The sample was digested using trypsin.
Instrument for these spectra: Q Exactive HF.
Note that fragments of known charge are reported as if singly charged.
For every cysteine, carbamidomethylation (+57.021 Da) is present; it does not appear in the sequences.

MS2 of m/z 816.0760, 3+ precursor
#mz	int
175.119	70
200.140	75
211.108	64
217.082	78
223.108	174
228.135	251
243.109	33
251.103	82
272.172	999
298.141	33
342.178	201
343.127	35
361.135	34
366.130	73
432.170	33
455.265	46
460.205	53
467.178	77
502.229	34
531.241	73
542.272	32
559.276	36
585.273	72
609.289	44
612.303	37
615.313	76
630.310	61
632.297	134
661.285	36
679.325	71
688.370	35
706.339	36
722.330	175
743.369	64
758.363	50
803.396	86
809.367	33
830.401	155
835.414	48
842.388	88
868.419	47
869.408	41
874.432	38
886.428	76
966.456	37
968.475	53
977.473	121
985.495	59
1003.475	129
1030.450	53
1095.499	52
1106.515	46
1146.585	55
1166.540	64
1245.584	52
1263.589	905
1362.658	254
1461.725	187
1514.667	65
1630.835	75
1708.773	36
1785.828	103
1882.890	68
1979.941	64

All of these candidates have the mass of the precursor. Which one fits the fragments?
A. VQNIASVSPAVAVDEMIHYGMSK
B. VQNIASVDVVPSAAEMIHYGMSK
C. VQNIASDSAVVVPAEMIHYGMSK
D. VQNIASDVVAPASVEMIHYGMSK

Candidate C.

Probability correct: 99%
Peaks accounted for: 1263.589: y11 | 1362.658: y12 | 228.135: b2 | 342.178: b3 | 1461.725: y13 | 722.330: y6 | 632.297: y11++ | 886.428: b9 | 200.140: a2 | 585.273: y5 | 679.325: int PAEMIH | 1166.540: y10 | 211.108: b2-NH3 | 985.495: b10 | 968.475: b10-NH3 | 1245.584: y11-H2O | 1095.499: y9 | 835.414: y7 | 868.419: b9-H2O | 455.265: b4 | 869.408: b9-NH3 | 966.456: y8 | 361.135: int ASDS | 243.109: int QN | 298.141: int PAE